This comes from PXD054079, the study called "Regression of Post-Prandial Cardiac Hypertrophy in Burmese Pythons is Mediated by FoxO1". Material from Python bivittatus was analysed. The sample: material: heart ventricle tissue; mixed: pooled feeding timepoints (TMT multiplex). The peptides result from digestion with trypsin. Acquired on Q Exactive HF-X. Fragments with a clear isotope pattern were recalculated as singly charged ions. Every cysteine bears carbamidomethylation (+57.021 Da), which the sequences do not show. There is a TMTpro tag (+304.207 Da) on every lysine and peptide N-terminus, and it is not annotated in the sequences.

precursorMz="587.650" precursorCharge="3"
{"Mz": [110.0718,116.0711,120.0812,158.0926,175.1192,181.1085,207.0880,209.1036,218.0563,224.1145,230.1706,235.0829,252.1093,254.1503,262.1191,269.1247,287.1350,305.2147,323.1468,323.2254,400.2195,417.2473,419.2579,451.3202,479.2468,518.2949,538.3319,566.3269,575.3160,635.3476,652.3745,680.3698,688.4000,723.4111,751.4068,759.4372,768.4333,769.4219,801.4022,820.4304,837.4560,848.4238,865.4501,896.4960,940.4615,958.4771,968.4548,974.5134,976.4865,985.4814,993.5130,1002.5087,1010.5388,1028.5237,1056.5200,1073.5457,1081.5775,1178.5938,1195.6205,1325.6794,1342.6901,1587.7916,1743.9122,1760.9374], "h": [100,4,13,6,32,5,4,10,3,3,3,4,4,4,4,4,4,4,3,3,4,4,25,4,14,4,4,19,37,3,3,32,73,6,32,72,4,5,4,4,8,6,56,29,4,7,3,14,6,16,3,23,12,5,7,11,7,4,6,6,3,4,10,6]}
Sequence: NFNANHALGTLER (very high)
Modified residues: only the fixed ones | Calculated monoisotopic mass: 1759.9290 Da | Matched intensity: 86% | Backbone bonds with an ion: 11 of 12 | Source protein: Laminin subunit beta-1 (LOC103062972, A0A9F2WH13) | Protein's organism: Python bivittatus
Assigned peaks: 110.0718 immonium H, 120.0812 immonium F, 158.0926 y1-NH3, 175.1192 y1, 181.1085 HA-CO internal, 209.1036 HA internal, 224.1145 NH-CO internal, 252.1093 NH internal, 262.1191 FN internal, 287.1350 y2-NH3, 305.2147 cleaved tag, 323.1468 ANH internal, 400.2195 y3-NH3, 417.2473 y3, 419.2579 b1, 518.2949 y4, 538.3319 a2, 566.3269 b2, 575.3160 y5, 652.3745 a3, 680.3698 b3, 688.4000 y6, 723.4111 a4, 751.4068 b4, 759.4372 y7, 837.4560 a5, 848.4238 b5-NH3, 865.4501 b5, 896.4960 y8, 974.5134 a6, 985.4814 b6-NH3, 993.5130 y9-NH3, 1002.5087 b6, 1010.5388 y9, 1056.5200 b7-NH3, 1073.5457 b7, 1081.5775 y10, 1178.5938 y11-NH3, 1195.6205 y11, 1342.6901 y12, 1760.9374 p